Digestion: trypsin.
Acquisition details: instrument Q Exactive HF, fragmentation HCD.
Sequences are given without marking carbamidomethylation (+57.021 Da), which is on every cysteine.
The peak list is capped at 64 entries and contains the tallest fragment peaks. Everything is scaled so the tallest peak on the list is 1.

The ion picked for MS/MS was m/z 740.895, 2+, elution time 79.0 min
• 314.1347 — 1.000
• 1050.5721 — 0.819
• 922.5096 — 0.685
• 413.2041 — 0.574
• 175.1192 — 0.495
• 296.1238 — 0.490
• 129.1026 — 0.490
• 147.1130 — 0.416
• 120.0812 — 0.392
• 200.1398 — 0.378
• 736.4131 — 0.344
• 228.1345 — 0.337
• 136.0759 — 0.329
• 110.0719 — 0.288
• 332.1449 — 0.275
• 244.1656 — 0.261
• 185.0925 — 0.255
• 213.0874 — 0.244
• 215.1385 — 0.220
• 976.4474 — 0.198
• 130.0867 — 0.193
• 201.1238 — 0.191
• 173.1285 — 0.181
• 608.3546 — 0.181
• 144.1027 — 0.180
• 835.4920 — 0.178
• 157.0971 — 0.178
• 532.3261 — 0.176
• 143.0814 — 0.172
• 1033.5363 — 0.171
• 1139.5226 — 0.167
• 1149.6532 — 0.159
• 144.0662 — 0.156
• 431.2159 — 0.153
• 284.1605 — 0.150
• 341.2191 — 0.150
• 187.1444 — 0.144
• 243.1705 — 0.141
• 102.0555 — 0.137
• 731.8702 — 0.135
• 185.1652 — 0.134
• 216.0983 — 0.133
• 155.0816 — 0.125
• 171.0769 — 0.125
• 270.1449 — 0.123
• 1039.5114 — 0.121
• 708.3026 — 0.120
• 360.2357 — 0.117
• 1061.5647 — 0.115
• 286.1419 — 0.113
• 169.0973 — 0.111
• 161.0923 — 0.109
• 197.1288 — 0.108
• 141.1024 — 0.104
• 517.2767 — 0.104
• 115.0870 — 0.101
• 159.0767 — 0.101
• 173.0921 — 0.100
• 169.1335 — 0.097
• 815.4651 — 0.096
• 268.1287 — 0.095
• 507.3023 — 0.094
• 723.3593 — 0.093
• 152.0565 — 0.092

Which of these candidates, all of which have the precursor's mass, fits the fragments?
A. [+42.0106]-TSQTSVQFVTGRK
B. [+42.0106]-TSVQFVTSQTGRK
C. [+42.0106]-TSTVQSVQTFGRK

Candidate C, [+42.0106]-TSTVQSVQTFGRK.

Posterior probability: 99%
Annotated peaks: 314.1347: b3-18, 1050.5721: y9, 922.5096: y8, 413.2041: b4-18, 129.1026: y1-18, 147.1130: y1, 120.0812: imm F, 200.1398: int(VQ-28), 736.4131: y6, 228.1345: int(VQ), 332.1449: b3, 213.0874: b2-18, 130.0867: y1-17, 201.1238: int(TV), 173.1285: int(TV-28), 608.3546: y5, 835.4920: y7, 1033.5363: y9-17, 1149.6532: y10, 144.0662: b1, 431.2159: b4, 216.0983: int(QS), 360.2357: y3, 517.2767: y9-17^2+, 507.3023: y4